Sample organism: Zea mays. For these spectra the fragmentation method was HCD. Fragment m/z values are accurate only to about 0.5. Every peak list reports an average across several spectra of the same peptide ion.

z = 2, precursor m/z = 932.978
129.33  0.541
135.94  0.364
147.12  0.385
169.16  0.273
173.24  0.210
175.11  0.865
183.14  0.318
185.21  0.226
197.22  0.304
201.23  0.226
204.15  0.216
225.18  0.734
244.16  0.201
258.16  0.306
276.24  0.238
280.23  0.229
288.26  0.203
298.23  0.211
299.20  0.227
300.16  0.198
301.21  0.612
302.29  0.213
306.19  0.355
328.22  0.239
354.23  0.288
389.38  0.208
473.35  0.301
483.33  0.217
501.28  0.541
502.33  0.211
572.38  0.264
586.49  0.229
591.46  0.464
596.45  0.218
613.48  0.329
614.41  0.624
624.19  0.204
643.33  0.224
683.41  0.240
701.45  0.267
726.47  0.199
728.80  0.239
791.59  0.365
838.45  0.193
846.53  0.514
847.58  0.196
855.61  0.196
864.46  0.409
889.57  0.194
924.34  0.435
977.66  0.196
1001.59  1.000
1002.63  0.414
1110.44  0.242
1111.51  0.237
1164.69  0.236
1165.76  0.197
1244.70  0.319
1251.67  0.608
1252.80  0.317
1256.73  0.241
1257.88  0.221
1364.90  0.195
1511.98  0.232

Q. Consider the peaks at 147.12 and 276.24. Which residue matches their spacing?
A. Spacing 129.12 -> glutamate (E), residue mass 129.04.

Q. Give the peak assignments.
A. y1+ 147.12 | a2+ 197.22 | b2+ 225.18 | y2+ 276.24 | b3+ 354.23 | y3+ 389.38 | b4-H2O+ 483.33 | b4+ 501.28 | b4+ isotope 502.33 | y4+ 591.46 | b5-H2O+ 596.45 | b5+ 614.41 | b6-H2O+ 683.41 | b6+ 701.45 | y6+ 791.59 | y14-H2O++ 855.61 | b7+ 864.46 | p-H2O++ 924.34 | y8+ 1001.59 | y8+ isotope 1002.63 | y9+ 1164.69 | y9+ isotope 1165.76 | y10+ 1251.67 | y10+ isotope 1252.80 | b11-H2O+ 1256.73 | b11-H2O+ isotope 1257.88 | y11+ 1364.90 | y12+ 1511.98

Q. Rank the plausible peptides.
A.
- HSEFISYPISLW(ox)IEK	near certain, 99%

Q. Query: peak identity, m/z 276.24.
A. It is y2+ at m/z 276.24: the last 2 residues (EK), charge 1+.

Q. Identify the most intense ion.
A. Peak m/z 1001.59 -> y8+: the last 8 residues (PISLWIEK), charge 1+.